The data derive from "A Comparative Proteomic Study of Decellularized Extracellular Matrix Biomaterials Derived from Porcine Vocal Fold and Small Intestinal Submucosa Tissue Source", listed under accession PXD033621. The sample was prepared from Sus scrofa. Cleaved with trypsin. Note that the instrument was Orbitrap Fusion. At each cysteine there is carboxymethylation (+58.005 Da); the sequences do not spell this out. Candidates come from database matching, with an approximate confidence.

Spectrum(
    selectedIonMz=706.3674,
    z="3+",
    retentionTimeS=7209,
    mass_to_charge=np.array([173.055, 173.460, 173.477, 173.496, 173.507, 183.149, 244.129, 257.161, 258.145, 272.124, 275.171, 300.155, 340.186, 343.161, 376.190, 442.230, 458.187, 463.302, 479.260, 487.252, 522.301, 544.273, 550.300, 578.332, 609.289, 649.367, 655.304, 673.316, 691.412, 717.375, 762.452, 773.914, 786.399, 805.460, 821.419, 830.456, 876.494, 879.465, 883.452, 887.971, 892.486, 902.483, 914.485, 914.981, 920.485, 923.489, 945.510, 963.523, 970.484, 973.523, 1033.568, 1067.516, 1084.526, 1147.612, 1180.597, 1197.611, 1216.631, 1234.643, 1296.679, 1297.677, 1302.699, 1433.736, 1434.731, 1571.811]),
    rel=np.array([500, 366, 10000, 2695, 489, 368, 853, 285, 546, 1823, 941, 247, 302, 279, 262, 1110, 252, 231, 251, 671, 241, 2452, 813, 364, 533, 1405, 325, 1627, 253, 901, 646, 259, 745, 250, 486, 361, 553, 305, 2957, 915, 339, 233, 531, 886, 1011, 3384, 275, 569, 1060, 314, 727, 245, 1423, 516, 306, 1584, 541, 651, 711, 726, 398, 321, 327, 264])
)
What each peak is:
m/z 275.17: y2 +QK
m/z 487.25: y4 +PD
m/z 244.13: y4(2+)
m/z 544.27: y5 +G
m/z 673.32: y6 +E
m/z 786.40: y7 +L
m/z 883.45: y8 +P
m/z 442.23: y8(2+)
m/z 970.48: y9 +S
m/z 1084.53: y10 +N
m/z 1197.61: y11 +L
m/z 1296.68: y12 +V
m/z 1433.74: y13 +H
m/z 717.38: y13(2+)
m/z 773.91: y14(2+) +L
m/z 830.46: y15(2+) +I
m/z 887.97: y16(2+) +D
m/z 923.49: y17(2+) +A
m/z 173.06: b2 +DG
m/z 272.12: b3 +V
m/z 343.16: b4 +A
m/z 458.19: b5 +D
m/z 821.42: b8 +ILH
m/z 920.49: b9 +V
m/z 1033.57: b10 +L
m/z 1147.61: b11 +N
m/z 1234.64: b12 +S
m/z 257.16: y2-18
m/z 258.15: y2-17
m/z 655.30: y6-18
m/z 879.47: y16-17(2+)
m/z 914.49: y17-18(2+)
m/z 914.98: y17-17(2+)
m/z 1216.63: b12-18
m/z 892.49: a9
m/z 300.16: int(ADI)
m/z 340.19: int(PLE)
m/z 463.30: int(ILHV)
m/z 479.26: int(DILH)
m/z 609.29: int(PLEGPD)
m/z 1297.68: y12 isotope
m/z 1434.73: y13 isotope
Suggested sequence: DGVADILHVLNSPLEGPDQK (prob. 0.99)
Elemental formula: C92H149N25O32
Calculated mass: 2116.0800 Da
Mass error: +0.2 ppm
Order not shown by the fragments: D1-G2, P17-D18, Q19-K20